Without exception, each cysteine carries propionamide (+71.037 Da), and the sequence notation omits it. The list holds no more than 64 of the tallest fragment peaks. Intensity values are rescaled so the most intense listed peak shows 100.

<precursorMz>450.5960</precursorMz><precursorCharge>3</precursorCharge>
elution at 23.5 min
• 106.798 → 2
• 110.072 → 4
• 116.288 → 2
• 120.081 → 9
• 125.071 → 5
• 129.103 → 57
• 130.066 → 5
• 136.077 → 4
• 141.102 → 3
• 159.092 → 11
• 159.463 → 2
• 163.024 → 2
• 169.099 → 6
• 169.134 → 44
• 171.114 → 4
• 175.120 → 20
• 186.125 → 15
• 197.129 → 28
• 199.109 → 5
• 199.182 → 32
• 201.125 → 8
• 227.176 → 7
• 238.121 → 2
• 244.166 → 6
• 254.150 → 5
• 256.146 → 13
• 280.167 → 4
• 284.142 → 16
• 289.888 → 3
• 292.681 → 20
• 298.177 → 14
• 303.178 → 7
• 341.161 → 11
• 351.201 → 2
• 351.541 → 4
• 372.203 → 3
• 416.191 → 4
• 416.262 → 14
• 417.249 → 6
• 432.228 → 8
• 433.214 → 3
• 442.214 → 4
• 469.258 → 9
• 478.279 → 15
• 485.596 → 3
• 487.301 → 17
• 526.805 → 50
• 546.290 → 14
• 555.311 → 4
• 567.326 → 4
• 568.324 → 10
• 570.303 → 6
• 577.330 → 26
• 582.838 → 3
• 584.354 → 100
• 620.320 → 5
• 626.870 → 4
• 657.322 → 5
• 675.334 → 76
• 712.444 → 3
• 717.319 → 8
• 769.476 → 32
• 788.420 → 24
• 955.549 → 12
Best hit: PVTPWGKPALGAR, probability 0.99
Modified residues: none; Chemical formula: C63H100N18O15; Theoretical neutral mass: 1348.7616 Da; Mass error: +3.4 ppm; Matched intensity: 64%; Bond coverage: 11 of 12; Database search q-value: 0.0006; Peptide ends: one end was not made by the enzyme
Peak annotations: y1 175.12, y3 303.18, y4 416.26, y5 487.30, y6 584.35, y6²⁺ 292.68, y7 712.44, y8 769.48, y9 955.55, y9²⁺ 478.28, y10²⁺ 526.81, y10³⁺ 351.54, y11²⁺ 577.33, y12²⁺ 626.87, b2 197.13, b3 298.18, y6-NH3 567.33, y11-H2O²⁺ 568.32, b3-H2O 280.17, b6-H2O 620.32, a2 169.13, int PA-CO 141.10, int PA 169.10, int LG 171.11, int GK 186.13, int TP 199.11, int VT 201.13, int PW-CO 256.15, int PW 284.14, int PWG 341.16, int WGK 372.20, int TPWG 442.21, int PWGK 469.26, W immonium 159.09

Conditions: The sample is from Desulfofundulus sp. TPOSR. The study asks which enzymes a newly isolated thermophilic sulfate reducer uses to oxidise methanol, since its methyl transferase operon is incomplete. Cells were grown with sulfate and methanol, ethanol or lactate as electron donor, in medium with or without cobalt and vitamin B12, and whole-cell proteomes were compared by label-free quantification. Sample conditions: strain: TPOSR (DSM 110707); genome: GCF_011393055.1; material: cells; treatment: lactate (20 mM) as electron donor; time: mid-exponential phase. Cleaved with trypsin. Spectra from Orbitrap Exploris 480, fragmentation method HCD.